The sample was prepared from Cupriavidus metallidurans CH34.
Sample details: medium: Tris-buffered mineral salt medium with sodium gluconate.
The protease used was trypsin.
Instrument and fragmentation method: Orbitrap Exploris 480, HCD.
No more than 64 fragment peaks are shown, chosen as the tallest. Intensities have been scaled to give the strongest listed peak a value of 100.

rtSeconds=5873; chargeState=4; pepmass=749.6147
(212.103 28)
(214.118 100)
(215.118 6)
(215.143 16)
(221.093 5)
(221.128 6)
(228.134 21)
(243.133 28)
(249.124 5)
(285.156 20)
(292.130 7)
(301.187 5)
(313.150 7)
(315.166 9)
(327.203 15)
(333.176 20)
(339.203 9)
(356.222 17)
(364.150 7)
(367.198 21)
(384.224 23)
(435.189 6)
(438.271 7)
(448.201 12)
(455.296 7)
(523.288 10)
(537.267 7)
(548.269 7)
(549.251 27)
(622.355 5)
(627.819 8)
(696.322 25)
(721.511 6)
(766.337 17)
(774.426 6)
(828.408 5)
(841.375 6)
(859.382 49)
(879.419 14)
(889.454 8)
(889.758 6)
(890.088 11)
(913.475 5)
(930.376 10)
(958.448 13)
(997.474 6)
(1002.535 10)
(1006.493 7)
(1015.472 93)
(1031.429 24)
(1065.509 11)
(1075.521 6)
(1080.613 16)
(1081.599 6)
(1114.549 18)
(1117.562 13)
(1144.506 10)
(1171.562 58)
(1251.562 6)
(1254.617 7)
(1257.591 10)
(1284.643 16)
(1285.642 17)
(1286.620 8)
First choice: ASAVGC(cam)TSLHDAGIGTSGVHDLDIVNAAMR
Probability: 0.90
Modifications: carbamidomethylation on C6
Error: +0.3 ppm
Explained intensity: 11%
From protein: Metal-dependent amidohydrolase (TAT secreted) (Rmet_0005, Q1LSI5)
Position in protein: 269-298
Residues whose order the peaks leave open: A1-V4, G5-H10, D11-I14, G15-V19, I24-R30
Peaks accounted for: b3-H2O (212.103), y11++ (627.819), y7 (774.426), y16++ (828.408), y8 (889.454), y26+++ (889.758), y26+++ M+1 (890.088), y9 (1002.535), y20++ (1006.493), y10 (1117.562), y11 (1254.617)
Further peaks fit a co-eluting peptide: VNLGVGVYFTDEGK (2+), giving b2 (214.118), b3 (327.203), y3 (333.176), b4 (384.224), y4 (448.201), y5 (549.251), y6 (696.322), y7 (859.382), y8 (958.448), y9 (1015.472), y11 (1171.562), y12 (1284.643)